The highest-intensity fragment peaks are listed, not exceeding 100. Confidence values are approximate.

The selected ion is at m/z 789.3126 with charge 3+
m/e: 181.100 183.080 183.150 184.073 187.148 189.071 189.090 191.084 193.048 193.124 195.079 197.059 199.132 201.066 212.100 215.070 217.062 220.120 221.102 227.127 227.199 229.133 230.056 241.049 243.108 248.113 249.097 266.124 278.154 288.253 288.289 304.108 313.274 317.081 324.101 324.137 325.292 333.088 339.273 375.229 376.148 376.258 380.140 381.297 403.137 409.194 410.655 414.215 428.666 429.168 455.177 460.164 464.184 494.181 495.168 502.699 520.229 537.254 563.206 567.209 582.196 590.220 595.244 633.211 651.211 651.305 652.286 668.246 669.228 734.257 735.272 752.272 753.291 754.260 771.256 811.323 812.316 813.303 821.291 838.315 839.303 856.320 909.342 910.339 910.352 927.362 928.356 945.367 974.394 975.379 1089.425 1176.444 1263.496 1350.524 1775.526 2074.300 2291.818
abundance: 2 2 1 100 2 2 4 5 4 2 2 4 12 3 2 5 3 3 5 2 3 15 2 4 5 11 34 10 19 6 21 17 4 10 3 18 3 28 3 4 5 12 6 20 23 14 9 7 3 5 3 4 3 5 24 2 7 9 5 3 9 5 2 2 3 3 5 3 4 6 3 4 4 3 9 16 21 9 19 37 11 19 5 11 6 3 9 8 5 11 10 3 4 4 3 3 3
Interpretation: QHMDSSTSAASSSNYC(cam)N(deam)QMMK, good / QHMDSSTSAASSSN(deam)YC(cam)NQMMK, speculative
Theoretical neutral mass: 2364.9079 Da
Explained intensity: 31%
Backbone bonds with an ion: 12 of 20
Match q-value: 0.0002
Protein match: Ribonuclease pancreatic (RNASE1, P61823)
Observed mass: 2364.916 Da
Residues whose order the peaks leave open: Q1-H2, M3-A9, M20-K21
What each peak is (top candidate): 248.113 [b2-H2O] | 249.097 [b2-NH3] | 266.124 [b2] | 278.154 [y2] | 376.148 [internal SSSN] | 380.140 [b3-NH3] | 409.194 [y3] | 428.666 [b8-H2O++] | 464.184 [b9-H2O++] | 494.181 [b4-H2O] | 495.168 [b4-NH3] | 520.229 [y4-NH3] | 537.254 [y4] | 582.196 [b5-NH3] | 652.286 [y5] | 668.246 [b6-H2O] | 669.228 [b6-NH3] | 812.316 [y6] | 856.320 [b8-H2O] | 927.362 [b9-H2O] | 928.356 [b9-NH3] | 945.367 [b9] | 975.379 [y7] | 1089.425 [y8] | 1176.444 [y9] | 1263.496 [y10] | 1350.524 [y11]

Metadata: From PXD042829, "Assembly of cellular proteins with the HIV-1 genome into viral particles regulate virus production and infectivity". Sample organism: Homo sapiens. Experimental condition: strain: SupT1; material: virion RNA interactome capture eluate (oligo(dT) capture of purified viral particles). The protease here was trypsin. MS/MS acquired on Q Exactive. Multiply charged fragments may be listed at their singly charged m/z, since the data were charge-deconvoluted.